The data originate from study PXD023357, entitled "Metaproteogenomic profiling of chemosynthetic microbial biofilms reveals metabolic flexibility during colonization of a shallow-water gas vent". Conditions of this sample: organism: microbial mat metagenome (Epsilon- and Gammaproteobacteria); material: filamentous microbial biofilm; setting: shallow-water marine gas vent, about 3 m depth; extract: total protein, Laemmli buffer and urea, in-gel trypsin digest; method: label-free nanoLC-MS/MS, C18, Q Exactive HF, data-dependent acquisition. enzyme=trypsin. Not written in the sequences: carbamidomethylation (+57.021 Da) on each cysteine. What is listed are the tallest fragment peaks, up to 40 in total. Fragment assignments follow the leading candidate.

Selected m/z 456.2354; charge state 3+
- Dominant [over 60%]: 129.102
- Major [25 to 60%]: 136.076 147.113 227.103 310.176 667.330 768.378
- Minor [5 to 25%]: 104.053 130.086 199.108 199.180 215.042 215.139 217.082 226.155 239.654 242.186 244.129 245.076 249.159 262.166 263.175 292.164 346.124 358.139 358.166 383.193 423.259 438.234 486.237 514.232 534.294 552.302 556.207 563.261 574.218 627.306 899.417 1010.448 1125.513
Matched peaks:
immonium M 104.05
y_1-H2O+ 129.10
y_1-NH3+ 130.09
immonium Y 136.08
y_1+ 147.11
int. PE-CO 199.11
int. TD 217.08
int. KP 226.16
int. PE 227.10
b_2+ 242.19
int. DE 245.08
y_2-H2O+ 292.16
y_2+ 310.18
int. TDE 346.12
y_3+ 423.26
int. KPEM 486.24
y_4-H2O+ 534.29
y_4+ 552.30
y_9++ 563.26
int. PEMTD 574.22
y_10++ 627.31
y_5+ 667.33
y_6+ 768.38
y_7+ 899.42
y_8-H2O+ 1010.45
y_9+ 1125.51
Rank 1: IKPEMTDEIYK (0.99)
Chemical formula: C61H99N13O20S; Calculated monoisotopic mass: 1365.6850 Da; Explained intensity: 79%; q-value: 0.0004; Observed mass: 1365.684 Da; Order taken from the database: P3-E4